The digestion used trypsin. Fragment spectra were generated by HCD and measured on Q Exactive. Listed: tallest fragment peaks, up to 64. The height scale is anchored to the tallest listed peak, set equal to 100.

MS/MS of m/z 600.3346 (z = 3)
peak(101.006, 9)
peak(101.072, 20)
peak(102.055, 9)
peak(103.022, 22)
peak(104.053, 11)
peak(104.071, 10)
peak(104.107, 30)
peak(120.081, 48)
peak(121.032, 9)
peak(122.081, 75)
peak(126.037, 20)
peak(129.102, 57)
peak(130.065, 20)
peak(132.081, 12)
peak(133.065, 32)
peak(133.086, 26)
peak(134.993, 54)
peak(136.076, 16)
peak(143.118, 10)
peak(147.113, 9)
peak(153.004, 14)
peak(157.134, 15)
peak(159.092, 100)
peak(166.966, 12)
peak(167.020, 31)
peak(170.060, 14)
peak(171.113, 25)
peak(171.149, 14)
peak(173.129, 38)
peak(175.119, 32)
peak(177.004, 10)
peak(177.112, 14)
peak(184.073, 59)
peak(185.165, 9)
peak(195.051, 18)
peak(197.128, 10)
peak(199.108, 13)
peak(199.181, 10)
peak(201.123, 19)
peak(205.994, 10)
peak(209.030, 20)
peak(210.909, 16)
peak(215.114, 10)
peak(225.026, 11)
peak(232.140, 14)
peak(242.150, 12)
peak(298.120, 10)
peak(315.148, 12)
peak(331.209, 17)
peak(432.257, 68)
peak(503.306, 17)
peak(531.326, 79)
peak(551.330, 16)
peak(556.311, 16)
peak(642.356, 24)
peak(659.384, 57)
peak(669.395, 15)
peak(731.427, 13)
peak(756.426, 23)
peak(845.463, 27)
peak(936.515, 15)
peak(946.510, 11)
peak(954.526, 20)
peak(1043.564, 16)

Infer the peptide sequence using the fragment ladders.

The 3+ precursor at m/z 600.3346 corresponds to a neutral mass of 1797.982 Da.

Stepping through the y ions from the C-terminus, beginning from water plus a proton (19.018):
y1 175.119: +156.101 = R
y2 232.140: +57.021 = G
y3 331.209: +99.069 = V
y4 432.257: +101.048 = T
y5 531.326: +99.069 = V
y6 659.384: +128.058 = Q
y7 845.463: +186.079 = W
y8 946.510: +101.047 = T
y9 1043.564: +97.054 = P
Subtracting the last y ion from MH+: 755.43 = an open gap

With a proton (1.007) as the starting point, the b ladder from the N-terminus reads:
b(n) 556.311: +555.304 = an open gap
b(n) 669.395: +113.084 = L/I
b(n) 756.426: +87.031 = S
b(n) 954.526: +198.100 = a gap that could be P + T

These singly charged ions give only part of the sequence: (555.304 Da)LSPTWQVTVGR. Leu and Ile weigh the same, so both are written L.

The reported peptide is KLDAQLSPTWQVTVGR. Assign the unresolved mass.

555.304 = KLDAQ (calculated 555.302)
Calculated mass 1797.974 Da; observed 1797.982 Da.

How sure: very high
Peaks accounted for: imm(Q) 101.072, imm(W) 159.092, y1 175.119, y2-NH3 215.114, y2 232.140, y3 331.209, y4 432.257, y5 531.326, b5 556.311, y6-NH3 642.356, y6 659.384, b6 669.395, b7 756.426, y7 845.463, b9-H2O 936.515, y8 946.510, b9 954.526, y9 1043.564